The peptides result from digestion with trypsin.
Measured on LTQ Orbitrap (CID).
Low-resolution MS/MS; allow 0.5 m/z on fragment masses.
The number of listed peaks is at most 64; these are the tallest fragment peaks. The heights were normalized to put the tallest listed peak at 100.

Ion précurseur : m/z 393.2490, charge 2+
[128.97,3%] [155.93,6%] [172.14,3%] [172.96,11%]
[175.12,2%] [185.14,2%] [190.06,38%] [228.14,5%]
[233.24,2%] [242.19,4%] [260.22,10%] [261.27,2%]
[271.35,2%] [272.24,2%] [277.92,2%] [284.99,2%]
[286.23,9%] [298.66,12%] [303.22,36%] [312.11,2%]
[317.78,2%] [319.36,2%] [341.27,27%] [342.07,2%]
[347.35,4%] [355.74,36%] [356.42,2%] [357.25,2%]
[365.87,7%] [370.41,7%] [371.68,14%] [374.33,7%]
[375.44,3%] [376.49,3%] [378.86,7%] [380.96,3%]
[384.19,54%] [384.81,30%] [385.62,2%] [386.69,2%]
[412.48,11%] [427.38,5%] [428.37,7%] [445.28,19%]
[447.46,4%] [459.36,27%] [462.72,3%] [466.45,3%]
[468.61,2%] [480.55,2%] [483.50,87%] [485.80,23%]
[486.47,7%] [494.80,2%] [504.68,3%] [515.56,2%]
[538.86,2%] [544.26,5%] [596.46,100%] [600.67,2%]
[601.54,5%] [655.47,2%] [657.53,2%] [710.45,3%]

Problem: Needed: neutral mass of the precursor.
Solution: Subtract 1.00728 from the m/z and multiply the result by 2: 784.483 Da.

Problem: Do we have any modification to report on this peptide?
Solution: No, none to report.

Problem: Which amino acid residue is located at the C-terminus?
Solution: That is glycine (G).

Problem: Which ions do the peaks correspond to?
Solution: y2-H2O = 172.14; y2 = 190.06; b2 = 242.19; y3-NH3 = 286.23; b6²⁺ = 298.66; y3 = 303.22; b3 = 341.27; b7²⁺ = 355.74; y4 = 374.33; precursor-H2O²⁺ = 384.19; b4 = 412.48; y5 = 445.28; b5 = 483.50; y6 = 544.26; b6 = 596.46; b7 = 710.45

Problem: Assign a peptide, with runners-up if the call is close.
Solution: KIVAAING
Chance of being right: 0.99

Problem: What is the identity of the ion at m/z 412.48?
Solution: Ion b4 is the peak at m/z 412.48: the first 4 residues (KIVA), charge 1+.

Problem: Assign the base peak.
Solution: That peak, m/z 596.46, is b6: the first 6 residues (KIVAAI), charge 1+.